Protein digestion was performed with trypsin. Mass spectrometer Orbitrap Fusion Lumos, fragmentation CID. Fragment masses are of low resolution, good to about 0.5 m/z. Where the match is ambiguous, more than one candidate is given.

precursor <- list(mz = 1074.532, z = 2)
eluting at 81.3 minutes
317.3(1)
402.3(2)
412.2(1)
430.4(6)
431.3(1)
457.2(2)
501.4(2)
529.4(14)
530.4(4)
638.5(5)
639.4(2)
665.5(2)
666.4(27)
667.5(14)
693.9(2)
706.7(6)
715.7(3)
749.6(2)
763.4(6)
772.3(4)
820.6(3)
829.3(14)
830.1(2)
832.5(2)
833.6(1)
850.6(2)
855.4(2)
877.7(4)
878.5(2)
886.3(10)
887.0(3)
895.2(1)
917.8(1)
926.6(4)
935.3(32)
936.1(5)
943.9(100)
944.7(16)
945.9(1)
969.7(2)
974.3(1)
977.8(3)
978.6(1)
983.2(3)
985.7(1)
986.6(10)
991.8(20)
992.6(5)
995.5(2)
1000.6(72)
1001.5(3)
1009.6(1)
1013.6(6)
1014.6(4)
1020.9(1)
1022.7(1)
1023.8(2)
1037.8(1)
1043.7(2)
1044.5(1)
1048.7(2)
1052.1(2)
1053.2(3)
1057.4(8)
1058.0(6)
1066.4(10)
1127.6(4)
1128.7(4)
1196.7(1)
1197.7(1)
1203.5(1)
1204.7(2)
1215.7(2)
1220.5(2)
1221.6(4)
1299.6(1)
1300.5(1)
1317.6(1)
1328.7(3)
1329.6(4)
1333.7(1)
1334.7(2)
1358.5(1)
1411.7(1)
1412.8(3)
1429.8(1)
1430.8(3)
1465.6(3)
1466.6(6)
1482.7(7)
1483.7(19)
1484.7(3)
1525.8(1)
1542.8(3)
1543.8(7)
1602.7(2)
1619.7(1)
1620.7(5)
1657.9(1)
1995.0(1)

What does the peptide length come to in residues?
17 residues long.

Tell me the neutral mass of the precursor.
The m/z less the proton mass (1.00728), all multiplied by 2, is 2147.049 Da.

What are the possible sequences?
[TMT6plex]-SIVHPSYNSNTLNNDIM (99%)

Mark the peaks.
b15^2	943.9
b4	666.4
b4 M+1	667.5
b13^2	829.3
b3	529.4
prec-NH3^2	1066.4
b14^2	886.3
y13	1482.7
b2	430.4
b7	1013.6
a4	638.5
b3 M+1	530.4
b7 M+1	1014.6
b8	1127.6
y13-NH3	1465.6
b10	1328.7
b12	1542.8
b11-NH3	1412.8
a2	402.3
b2 M+1	431.3

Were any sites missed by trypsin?
No, none.

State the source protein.
Serine protease 1 (PRSS1, P00760, Bos taurus), residues 93 to 109.

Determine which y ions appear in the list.
y13.

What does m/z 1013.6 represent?
You are looking at b7 at m/z 1013.6, which corresponds to the first 7 residues (SIVHPSY), charge 1+.